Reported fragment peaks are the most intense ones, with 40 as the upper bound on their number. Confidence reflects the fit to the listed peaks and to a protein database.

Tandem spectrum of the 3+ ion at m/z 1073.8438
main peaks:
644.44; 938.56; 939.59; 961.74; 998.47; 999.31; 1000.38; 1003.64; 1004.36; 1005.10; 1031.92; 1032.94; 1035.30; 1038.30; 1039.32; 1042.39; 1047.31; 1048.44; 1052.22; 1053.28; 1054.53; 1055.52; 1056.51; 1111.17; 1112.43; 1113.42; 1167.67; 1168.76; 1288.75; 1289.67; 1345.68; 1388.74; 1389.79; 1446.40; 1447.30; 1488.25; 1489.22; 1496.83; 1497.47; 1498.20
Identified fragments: 1005.10 y(8); 938.56 y(16)++; 1003.64 y(17)++ +M; 1054.53 y(18)++ +T; 1111.17 y(19)++ +I; 1167.67 y(20)++ +L; 1288.75 y(22)++ +NQ; 1388.74 y(24)++ +SI; 1446.40 y(25)++ +D; 1496.83 y(26)++ +T; 999.31 b(9); 1112.43 b(10) +I; 644.44 y(11)++ or b(6); 1000.38 b(9) iso1; 1113.42 b(10) iso1
Match: [Carbamidomethyl]-AVTDSINQLITMC[Carbamidomethyl]TQQAPGQKEC[Carbamidomethyl]DNALR
Certainty: long shot
Measured neutral mass: 3218.510 Da

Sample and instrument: Proteolysis: trypsin. Acquired with CID fragmentation. Expect fragment mass errors of up to 0.5 m/z.